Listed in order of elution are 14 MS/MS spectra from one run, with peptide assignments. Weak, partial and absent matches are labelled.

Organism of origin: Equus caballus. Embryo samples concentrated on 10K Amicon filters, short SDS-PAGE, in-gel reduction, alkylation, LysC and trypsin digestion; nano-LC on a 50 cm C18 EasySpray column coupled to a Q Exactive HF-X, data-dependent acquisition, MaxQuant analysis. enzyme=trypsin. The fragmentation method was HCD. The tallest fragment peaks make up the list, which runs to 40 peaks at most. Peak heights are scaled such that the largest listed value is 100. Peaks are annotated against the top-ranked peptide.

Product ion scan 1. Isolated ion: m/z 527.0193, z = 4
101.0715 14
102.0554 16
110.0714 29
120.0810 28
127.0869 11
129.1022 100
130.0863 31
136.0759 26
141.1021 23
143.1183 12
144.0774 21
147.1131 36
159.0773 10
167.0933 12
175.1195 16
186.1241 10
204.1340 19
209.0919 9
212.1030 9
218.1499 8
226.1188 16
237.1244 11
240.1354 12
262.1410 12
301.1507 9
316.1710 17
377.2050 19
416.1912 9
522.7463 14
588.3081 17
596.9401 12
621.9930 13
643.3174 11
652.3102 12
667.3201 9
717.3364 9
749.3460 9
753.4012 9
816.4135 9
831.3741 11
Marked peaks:
147.11 → y1
218.15 → y2
588.31 → y10^2+
237.12 → b4^2+
129.10 → y1-18
130.09 → y1-17
101.07 → imm. Q
102.06 → imm. E
110.07 → imm. H
136.08 → imm. Y
Peptide call: TDKQPTEKPSHC[+57.0215]TIYVAK picked at isotope +2
Certainty: 0.60
Runners-up: none

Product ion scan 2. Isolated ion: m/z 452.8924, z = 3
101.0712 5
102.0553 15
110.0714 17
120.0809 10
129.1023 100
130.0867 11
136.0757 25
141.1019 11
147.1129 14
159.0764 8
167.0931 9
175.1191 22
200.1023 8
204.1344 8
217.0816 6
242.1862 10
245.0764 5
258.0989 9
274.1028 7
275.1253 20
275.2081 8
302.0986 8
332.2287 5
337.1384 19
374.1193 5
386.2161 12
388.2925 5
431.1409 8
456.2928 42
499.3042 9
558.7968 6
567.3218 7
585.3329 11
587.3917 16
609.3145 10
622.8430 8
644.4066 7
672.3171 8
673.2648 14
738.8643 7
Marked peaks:
175.12 → y1
456.29 → y4
585.33 → y5
275.13 → b2
673.26 → b5
337.14 → b5^2+
567.32 → y5-18
102.06 → imm. E
110.07 → imm. H
Peptide call: HHPED[+57.0215]VEPALR
Certainty: 0.40
Runners-up: HHPE[+57.0215]DVEPALR, 0.35

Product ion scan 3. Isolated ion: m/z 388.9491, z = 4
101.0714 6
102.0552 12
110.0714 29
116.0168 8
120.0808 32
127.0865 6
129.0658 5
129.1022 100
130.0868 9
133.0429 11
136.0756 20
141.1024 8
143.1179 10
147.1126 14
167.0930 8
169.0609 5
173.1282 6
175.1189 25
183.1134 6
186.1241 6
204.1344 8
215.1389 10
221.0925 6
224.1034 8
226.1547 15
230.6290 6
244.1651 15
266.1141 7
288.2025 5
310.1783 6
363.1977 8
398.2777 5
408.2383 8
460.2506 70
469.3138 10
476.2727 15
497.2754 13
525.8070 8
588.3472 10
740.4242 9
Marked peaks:
175.12 → y1
363.20 → y3
460.25 → y4
230.63 → y4^2+
588.35 → y5
408.24 → y7^2+
102.06 → imm. E
120.08 → imm. F
133.04 → imm. C(cam)
Peptide call: NGKFEC[+57.0215]NLKPSTR picked at isotope +2
Certainty: 0.80
Runners-up: N[+0.9840]GKFEC[+57.0215]NLKPSTR picked at isotope +1, 0.10

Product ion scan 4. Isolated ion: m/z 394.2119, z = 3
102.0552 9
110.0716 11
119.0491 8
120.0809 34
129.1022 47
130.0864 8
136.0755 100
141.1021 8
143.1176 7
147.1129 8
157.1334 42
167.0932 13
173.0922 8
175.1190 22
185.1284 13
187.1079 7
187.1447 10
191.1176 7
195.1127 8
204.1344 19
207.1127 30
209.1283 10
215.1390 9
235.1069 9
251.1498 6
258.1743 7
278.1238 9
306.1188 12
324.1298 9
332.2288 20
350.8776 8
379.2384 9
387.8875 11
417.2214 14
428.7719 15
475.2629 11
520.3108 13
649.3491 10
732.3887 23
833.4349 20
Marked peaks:
147.11 → y1
332.23 → y2
732.39 → y6
833.43 → y7
417.22 → y7^2+
235.11 → b2
129.10 → y1-18
130.09 → y1-17
207.11 → a2
102.06 → imm. E
136.08 → imm. Y
Peptide call: YALTGDEVK[+57.0215]K
Certainty: 0.65
Runners-up: none

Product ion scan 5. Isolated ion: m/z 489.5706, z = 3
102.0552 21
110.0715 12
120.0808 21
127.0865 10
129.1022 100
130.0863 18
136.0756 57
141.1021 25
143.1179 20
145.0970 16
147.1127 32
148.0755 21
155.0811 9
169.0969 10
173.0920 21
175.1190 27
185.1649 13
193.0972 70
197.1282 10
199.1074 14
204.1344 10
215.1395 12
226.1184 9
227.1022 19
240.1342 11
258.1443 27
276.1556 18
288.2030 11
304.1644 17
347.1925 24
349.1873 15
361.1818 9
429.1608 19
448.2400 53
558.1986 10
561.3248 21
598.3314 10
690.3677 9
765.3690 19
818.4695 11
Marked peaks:
147.11 → y1
276.16 → y2
347.19 → y3
448.24 → y4
561.32 → y5
690.37 → y6
349.19 → b2
129.10 → y1-18
130.09 → y1-17
258.14 → y2-18
193.10 → a1
429.16 → PESD internal
102.06 → imm. E
136.08 → imm. Y
Peptide call: [+57.0215]-YKPESDELTAEK
Certainty: 0.65
Runners-up: YK[+57.0215]PESDELTAEK, 0.05

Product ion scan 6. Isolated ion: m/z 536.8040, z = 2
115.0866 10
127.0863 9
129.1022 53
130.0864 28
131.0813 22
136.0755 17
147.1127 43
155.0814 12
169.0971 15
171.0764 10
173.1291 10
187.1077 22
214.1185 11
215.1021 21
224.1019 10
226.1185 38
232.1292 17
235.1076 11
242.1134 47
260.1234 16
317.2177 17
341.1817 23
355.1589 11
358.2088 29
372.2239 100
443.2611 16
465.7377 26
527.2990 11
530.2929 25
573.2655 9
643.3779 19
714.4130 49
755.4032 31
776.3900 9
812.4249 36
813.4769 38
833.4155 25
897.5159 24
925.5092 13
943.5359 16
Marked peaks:
147.11 → y1
372.22 → y3
443.26 → y4
530.29 → y5
643.38 → y6
714.41 → y7
813.48 → y8
260.12 → b2
129.10 → y1-18
130.09 → y1-17
242.11 → b2-18
341.18 → b3-18
131.08 → a1
232.13 → a2
169.10 → AP internal
226.12 → PQ internal
Peptide call: [+57.0215]-TTVALSAPQK
Certainty: 0.65
Runners-up: none

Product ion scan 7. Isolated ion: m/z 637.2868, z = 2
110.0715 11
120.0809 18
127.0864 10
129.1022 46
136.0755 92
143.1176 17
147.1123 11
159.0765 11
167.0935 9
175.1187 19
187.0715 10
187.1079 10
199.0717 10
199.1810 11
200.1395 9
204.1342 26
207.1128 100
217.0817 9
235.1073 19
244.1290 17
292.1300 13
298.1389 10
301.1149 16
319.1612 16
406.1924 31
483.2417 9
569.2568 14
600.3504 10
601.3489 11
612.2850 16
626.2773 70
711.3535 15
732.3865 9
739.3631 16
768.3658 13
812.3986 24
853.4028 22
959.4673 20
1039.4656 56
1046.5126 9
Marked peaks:
147.11 → y1
319.16 → y2
406.19 → y3
569.26 → y4
626.28 → y5
739.36 → y6
853.40 → y7
1039.47 → y9
235.11 → b2
292.13 → b3
129.10 → y1-18
207.11 → a2
159.08 → GE-28 internal
187.07 → GE internal
301.11 → GEN internal
136.08 → imm. Y
Peptide call: AYGENIGYSD[+57.0215]K
Certainty: 0.65
Runners-up: AYGENIGYSDK[+57.0215], 0.05

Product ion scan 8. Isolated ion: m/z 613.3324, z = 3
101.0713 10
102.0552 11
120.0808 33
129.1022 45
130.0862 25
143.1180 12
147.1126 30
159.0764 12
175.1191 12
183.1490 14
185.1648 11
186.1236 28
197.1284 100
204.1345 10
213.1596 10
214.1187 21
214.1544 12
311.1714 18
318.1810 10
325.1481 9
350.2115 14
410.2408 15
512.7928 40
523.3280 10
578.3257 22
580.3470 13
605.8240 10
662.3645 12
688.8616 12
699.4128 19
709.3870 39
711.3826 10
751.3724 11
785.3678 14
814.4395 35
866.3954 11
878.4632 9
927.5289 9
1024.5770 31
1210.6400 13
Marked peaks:
147.11 → y1
204.13 → y2
129.10 → y1-18
130.09 → y1-17
186.12 → y2-18
102.06 → imm. E
Peptide call: KATC[+57.0215]LLGRSIGLAYEGK picked at isotope +1
Certainty: 0.60
Runners-up: TGLYLPTSDIDLVVFGK, 0.10

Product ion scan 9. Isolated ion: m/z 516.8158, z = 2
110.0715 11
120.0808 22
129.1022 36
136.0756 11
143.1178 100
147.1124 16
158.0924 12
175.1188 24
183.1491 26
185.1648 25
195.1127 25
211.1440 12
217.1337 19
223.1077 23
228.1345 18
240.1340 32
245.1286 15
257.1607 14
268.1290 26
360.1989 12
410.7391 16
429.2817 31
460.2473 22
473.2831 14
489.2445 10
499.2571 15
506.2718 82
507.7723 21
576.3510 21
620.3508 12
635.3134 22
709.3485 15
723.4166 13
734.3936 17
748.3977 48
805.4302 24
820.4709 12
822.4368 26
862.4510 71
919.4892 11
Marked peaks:
147.11 → y1
429.28 → y3
576.35 → y4
723.42 → y5
820.47 → y6
410.74 → y6^2+
129.10 → y1-18
185.16 → a2
120.08 → imm. F
Peptide call: VIPFFPK[+57.0215]K
Certainty: 0.75
Runners-up: none

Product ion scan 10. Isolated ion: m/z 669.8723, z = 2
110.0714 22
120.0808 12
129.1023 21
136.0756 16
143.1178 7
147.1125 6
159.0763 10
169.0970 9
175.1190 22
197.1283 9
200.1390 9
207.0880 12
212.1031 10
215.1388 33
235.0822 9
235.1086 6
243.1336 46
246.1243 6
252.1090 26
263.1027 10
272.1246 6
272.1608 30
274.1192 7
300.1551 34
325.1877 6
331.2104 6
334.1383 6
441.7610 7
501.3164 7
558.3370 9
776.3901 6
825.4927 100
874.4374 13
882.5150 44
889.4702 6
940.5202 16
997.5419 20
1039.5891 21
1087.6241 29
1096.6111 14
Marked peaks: -
Peptide call: no peptide assigned

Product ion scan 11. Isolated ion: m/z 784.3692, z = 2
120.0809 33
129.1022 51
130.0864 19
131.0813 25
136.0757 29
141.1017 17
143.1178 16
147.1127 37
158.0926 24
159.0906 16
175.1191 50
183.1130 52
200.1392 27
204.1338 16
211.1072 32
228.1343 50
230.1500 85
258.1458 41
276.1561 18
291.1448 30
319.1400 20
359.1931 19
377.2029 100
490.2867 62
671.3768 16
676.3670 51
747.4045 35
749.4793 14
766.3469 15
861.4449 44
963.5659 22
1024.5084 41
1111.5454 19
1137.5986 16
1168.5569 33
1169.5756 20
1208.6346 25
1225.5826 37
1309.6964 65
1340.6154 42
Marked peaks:
147.11 → y1
276.16 → y2
377.20 → y3
490.29 → y4
676.37 → y5
747.40 → y6
861.44 → y7
1024.51 → y8
1111.55 → y9
1168.56 → y10
1225.58 → y11
1340.62 → y12
228.13 → b2
129.10 → y1-18
130.09 → y1-17
258.15 → y2-18
359.19 → y3-18
211.11 → b2-17
200.14 → a2
136.08 → imm. Y
159.09 → imm. W
Peptide call: LNN[+0.9840]GGSYNAWITEK
Certainty: 0.99
Runners-up: none

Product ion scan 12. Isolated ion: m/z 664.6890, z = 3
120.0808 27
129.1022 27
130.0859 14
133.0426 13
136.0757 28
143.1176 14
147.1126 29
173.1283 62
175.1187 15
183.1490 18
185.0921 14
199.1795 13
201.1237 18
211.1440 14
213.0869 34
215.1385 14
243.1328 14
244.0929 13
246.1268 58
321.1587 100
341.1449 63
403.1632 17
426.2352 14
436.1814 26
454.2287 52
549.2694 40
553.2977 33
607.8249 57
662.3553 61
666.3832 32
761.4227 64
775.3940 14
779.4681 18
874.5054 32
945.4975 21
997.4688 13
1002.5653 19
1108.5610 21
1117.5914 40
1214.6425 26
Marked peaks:
175.12 → y1
945.50 → y8
1108.56 → y9
201.12 → b2
173.13 → a2
136.08 → imm. Y
Peptide call: SLGEAQLALYGDVEELKR picked at isotope +1
Certainty: 0.60
Runners-up: none

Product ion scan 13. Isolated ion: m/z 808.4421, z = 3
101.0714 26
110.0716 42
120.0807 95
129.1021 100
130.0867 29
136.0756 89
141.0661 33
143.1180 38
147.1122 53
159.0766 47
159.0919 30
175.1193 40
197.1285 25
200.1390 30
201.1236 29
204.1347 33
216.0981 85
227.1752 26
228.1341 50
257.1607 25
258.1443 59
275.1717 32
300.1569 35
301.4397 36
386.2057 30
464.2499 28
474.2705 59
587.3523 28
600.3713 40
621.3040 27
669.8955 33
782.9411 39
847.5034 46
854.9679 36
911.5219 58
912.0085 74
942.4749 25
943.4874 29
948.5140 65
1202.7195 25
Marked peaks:
147.11 → y1
275.17 → y2
474.27 → y4
587.35 → y5
847.50 → y7
669.90 → y11^2+
782.94 → y13^2+
854.97 → y15^2+
911.52 → y16^2+
300.16 → b3
129.10 → y1-18
130.09 → y1-17
257.16 → y2-18
258.14 → y2-17
386.21 → y3-17
159.08 → a2
200.14 → LN-28 internal
227.18 → LL internal
228.13 → LN internal
101.07 → imm. Q
110.07 → imm. H
120.08 → imm. F
Peptide call: ADLNSVLGSPEHLQLFLLAQQK picked at isotope +2
Certainty: 0.90
Runners-up: none

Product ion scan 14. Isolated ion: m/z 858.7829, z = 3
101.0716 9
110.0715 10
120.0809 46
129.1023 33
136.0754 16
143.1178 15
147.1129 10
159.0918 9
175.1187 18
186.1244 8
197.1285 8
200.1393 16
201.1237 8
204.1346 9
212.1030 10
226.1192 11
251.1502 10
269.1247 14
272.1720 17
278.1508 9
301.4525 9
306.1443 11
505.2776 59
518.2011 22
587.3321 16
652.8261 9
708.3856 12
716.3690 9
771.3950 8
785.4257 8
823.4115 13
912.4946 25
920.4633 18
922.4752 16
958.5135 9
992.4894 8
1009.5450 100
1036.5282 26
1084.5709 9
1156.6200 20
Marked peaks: -
Peptide call: no peptide assigned